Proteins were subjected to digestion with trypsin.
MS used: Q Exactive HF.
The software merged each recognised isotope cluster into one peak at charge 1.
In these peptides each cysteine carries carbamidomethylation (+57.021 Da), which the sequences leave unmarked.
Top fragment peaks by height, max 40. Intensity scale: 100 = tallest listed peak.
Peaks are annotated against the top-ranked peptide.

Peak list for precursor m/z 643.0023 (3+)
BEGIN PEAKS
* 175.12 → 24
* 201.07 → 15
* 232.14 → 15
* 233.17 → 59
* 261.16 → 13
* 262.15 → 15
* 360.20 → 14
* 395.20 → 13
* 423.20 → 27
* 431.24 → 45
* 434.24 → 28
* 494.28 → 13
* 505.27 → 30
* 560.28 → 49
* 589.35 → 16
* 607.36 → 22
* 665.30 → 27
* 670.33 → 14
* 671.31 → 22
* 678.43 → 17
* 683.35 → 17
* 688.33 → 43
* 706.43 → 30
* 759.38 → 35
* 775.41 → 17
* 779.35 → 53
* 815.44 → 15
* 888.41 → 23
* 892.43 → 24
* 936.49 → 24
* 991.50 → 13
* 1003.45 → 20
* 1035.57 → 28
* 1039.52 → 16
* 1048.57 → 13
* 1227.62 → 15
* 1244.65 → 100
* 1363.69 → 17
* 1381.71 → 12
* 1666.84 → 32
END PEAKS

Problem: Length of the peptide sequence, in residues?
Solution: It contains 18 residues.

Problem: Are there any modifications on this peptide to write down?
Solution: Modifications to report: none.

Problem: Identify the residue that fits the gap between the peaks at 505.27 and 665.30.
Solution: Observed 160.03, residue mass 160.03, matched to cysteine (C) with carbamidomethylation.

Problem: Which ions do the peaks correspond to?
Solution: y1 at 175.12; y4 at 434.24; y5 at 505.27; y6 at 665.30; y7 at 779.35; y8 at 892.43; y9 at 991.50; y12 at 1244.65; y13 at 1381.71; y16 at 1666.84; b2 at 261.16; b6 at 683.35; b9 at 936.49; b10 at 1035.57; y12-NH3 at 1227.62; y13-H2O at 1363.69; a2 at 233.17; DAVH internal at 423.20

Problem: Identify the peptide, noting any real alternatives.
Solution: {"FLDAVHPGVVINCAGTTR": "99%"}

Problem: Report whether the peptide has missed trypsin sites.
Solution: No.

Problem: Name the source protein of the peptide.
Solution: dTDP-6-deoxy-L-talose 4-dehydrogenase (NAD(P)(+)) (tal1, A0ABY3YZP2), residues 54 to 71.

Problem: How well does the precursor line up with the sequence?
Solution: The calculated m/z is 643.0000, so the error is +3.6 ppm.

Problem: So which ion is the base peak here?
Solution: m/z 1244.65 represents y12, namely the last 12 residues (PGVVINCAGTTR), charge 1+.